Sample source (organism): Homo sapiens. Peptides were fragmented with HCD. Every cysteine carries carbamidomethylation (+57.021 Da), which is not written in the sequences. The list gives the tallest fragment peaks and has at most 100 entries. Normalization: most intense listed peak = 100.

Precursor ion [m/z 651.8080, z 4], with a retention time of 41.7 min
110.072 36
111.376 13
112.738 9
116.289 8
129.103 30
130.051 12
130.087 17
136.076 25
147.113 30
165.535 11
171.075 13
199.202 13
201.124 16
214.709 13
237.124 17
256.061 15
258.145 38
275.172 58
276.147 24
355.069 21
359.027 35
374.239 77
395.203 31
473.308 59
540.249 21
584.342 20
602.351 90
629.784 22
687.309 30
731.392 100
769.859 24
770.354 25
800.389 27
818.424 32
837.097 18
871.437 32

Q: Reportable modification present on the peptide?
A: Yes. On the peptide: oxidation on M15.

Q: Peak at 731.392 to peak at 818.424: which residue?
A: The match is serine (S): gap 87.032, residue mass 87.032.

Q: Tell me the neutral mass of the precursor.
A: The expression (m/z − 1.00728) × 4 evaluates to 2603.203 Da.

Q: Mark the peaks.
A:
110.072: imm H
129.103: a2
130.087: y1-17
136.076: imm Y
147.113: y1
258.145: y2-17
275.172: y2
276.147: b3-18
374.239: y3
395.203: b4
473.308: y4
584.342: y5-18
602.351: y5
687.309: b6
731.392: y6
769.859: b14^2+
770.354: b14^2+ M+1
800.389: b7
818.424: y7
871.437: b8

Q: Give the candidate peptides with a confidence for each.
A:
  GVHTYELAMNHLGDM(ox)TSEEVVQK, fairly high
  GVHTYELAM(ox)NHLGDMTSEEVVQK, very low

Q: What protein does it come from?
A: Cathepsin K (CTSK, P43235), residues 67 to 89.